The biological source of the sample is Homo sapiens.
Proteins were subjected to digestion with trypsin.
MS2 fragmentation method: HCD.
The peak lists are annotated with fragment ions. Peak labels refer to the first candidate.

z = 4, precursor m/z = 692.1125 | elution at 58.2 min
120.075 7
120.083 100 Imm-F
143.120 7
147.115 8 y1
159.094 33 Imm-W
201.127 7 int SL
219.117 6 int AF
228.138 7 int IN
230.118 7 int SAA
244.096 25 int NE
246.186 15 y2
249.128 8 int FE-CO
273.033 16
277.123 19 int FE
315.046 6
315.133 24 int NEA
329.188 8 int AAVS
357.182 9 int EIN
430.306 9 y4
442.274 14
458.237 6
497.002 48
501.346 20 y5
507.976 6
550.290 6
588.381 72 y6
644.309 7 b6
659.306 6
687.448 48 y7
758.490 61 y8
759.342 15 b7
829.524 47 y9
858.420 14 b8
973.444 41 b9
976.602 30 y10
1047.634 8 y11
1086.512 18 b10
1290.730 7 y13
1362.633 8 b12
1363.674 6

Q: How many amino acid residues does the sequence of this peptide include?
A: Residue count: 26.

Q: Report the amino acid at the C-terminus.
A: Lysine (K)

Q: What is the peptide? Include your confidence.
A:
#1 AGWSLEDVDIFEINEAFAAVSAAIVK (very strong, 99%)

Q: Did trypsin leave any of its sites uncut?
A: No missed cleavages.

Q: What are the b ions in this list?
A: b6, b7, b8, b9, b10 and b12.

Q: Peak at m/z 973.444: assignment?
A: The peak at m/z 973.444 belongs to b9, i.e. the first 9 residues (AGWSLEDVD), charge 1+.